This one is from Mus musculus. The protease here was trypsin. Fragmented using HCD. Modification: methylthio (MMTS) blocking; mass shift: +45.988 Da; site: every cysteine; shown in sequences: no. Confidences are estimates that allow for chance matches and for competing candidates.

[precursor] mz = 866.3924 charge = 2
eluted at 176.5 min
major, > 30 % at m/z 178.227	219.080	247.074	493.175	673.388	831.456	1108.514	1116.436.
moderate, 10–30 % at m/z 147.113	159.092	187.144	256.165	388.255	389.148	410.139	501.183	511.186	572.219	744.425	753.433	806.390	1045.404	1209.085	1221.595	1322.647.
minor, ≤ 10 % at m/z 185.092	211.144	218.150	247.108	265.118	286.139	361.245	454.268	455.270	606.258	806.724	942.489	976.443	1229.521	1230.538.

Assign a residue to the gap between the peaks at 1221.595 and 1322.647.
Subtraction gives 101.052, which matches the residue mass of threonine (T) (101.048).

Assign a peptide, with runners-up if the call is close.
1. DMYTICQSAGLDGLAK - very strong

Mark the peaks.
1108.514 = y11 | 247.074 = b2 | 493.175 = b4-H2O | 831.456 = y9 | 219.080 = a2 | 673.388 = y7 | 388.255 = y4 | 1221.595 = y12 | 1322.647 = y13 | 410.139 = b3 | 744.425 = y8 | 511.186 = b4 | 147.113 = y1 | 218.150 = y2 | 942.489 = y10-NH3 | 606.258 = b5-H2O | 286.139 = int(GLD) | 265.118 = int(YT) | 247.108 = int(YT-H2O)

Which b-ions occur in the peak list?
b2, b3 and b4.

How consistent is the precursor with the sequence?
The computed m/z is 866.3912; the error is therefore +1.4 ppm.

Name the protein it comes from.
Transcription elongation factor SPT6 (Supt6h, Q62383), residues 522 to 537.

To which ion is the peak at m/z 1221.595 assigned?
The peak at m/z 1221.595 is assigned to y12, which represents the last 12 residues (ICQSAGLDGLAK), charge 1+.